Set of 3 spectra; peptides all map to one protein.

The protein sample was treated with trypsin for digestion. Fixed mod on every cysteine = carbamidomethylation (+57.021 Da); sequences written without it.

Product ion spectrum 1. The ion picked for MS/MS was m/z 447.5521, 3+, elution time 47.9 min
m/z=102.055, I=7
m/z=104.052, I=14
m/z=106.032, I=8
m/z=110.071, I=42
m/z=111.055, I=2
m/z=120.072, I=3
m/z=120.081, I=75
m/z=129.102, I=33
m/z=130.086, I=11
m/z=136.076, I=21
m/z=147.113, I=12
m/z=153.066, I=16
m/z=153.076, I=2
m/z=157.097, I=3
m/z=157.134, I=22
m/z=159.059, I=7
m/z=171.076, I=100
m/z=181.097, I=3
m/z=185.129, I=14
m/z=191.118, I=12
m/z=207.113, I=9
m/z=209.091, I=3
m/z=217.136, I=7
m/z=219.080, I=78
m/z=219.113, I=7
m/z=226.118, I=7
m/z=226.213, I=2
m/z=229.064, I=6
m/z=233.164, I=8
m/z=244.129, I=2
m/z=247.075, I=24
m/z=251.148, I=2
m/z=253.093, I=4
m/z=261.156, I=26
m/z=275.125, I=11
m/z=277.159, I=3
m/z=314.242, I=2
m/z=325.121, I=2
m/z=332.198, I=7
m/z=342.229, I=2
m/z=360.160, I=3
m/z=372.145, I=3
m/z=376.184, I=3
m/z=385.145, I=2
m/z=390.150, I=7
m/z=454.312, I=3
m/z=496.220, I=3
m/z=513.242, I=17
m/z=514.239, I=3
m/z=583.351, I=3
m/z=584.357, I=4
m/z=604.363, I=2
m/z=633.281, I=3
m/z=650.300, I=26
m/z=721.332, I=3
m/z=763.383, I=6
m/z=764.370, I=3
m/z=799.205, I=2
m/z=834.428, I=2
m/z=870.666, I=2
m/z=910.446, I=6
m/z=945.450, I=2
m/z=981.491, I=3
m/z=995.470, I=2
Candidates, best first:
#1 DMLAFIHHDNK (95%)
Matched peaks: a2 (219.080), immonium F (120.081), immonium H (110.071), y1-H2O (129.102), y5 (650.300), y2 (261.156), b2 (247.075), LA-CO internal (157.134), y4 (513.242), LA internal (185.129), immonium M (104.052), y1 (147.113), AF-CO internal (191.118), y1-NH3 (130.086), HH internal (275.125), AF internal (219.113), LAF internal (332.198), HHD internal (390.150), y6 (763.383), y7 (910.446), b2-H2O (229.064), HD internal (253.093), y3 (376.184), b3 (360.160), y8 (981.491), y4-NH3 (496.220), y5-NH3 (633.281), y2-NH3 (244.129), IH internal (251.148)

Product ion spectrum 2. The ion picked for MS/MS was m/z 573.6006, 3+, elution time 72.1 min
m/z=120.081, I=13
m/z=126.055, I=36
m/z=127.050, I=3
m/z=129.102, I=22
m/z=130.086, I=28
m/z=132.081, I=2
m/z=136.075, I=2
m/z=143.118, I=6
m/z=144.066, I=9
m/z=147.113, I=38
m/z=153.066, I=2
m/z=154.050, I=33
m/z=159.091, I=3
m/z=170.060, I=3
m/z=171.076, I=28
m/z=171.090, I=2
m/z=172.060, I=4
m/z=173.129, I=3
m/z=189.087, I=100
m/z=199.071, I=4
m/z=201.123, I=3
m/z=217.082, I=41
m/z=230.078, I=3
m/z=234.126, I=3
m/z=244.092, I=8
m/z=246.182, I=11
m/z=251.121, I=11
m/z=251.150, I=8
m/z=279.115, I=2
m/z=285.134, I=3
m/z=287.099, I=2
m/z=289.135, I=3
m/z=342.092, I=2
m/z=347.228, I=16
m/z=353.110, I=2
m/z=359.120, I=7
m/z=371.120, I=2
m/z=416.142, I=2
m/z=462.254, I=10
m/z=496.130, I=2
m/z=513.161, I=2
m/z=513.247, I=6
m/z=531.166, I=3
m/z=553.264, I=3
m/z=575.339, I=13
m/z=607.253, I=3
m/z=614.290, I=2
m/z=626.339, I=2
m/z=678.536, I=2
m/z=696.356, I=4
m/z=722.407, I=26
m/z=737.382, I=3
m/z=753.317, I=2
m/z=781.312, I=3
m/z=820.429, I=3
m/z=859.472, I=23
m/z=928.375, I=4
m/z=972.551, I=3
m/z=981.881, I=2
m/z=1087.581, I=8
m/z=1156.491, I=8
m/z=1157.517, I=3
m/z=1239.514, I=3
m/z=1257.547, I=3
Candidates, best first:
#1 SEGDNEDLHFLDTVK (99%)
Matched peaks: a2 (189.087), b2 (217.082), y1 (147.113), y1-NH3 (130.086), y6 (722.407), y7 (859.472), y1-H2O (129.102), y3 (347.228), y5 (575.339), immonium F (120.081), y2 (246.182), y4 (462.254), NE internal (244.092), y9 (1087.581), LH internal (251.150), DNE internal (359.120), DLHF internal (513.247), b2-H2O (199.071), TV internal (201.123), TV-CO internal (173.129), y8 (972.551), b11-H2O (1239.514), b11 (1257.547), DN internal (230.078), HF internal (285.134), GDN internal (287.099), EGDN internal (416.142), b4-H2O (371.120)

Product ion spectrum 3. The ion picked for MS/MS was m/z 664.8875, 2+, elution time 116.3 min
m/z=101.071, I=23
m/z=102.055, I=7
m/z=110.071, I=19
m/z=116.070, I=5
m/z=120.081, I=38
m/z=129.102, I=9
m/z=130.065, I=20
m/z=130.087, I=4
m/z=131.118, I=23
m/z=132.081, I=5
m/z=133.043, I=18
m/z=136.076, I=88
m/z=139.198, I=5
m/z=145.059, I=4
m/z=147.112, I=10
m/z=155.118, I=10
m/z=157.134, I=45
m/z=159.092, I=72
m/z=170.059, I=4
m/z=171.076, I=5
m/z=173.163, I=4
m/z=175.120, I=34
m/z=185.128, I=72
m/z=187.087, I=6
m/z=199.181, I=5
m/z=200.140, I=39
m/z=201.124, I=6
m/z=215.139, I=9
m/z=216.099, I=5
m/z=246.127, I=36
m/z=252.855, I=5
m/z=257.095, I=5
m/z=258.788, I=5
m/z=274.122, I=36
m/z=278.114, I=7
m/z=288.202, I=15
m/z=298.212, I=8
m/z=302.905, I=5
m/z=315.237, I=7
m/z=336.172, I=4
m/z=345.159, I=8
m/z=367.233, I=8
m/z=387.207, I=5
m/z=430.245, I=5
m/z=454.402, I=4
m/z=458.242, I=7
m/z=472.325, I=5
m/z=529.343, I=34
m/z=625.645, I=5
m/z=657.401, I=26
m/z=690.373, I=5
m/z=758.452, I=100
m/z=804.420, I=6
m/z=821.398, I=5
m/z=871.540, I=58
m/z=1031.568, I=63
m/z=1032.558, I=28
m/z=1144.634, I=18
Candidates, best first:
#1 LALCITQGALLR (99%)
Matched peaks: y7 (758.452), b2 (185.128), y9 (1031.568), y8 (871.540), a2 (157.134), LC internal (274.122), LC-CO internal (246.127), y1 (175.120), y5 (529.343), y6 (657.401), immonium Q (101.071), y10 (1144.634), immonium C(cam) (133.043), y2 (288.202), IT internal (215.139), ALC internal (345.159), b3 (298.212), b4 (458.242), y4 (472.325), LCI internal (387.207), a4 (430.245)

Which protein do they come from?
Fumarate reductase flavoprotein subunit (frdA, O06913, Helicobacter pylori).

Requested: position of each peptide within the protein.
SEGDNEDLHFLDTVK (61-75), DMLAFIHHDNK (180-190), LALCITQGALLR (556-567).

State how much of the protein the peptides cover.
They cover 5% of the protein, 38 of its 714 residues.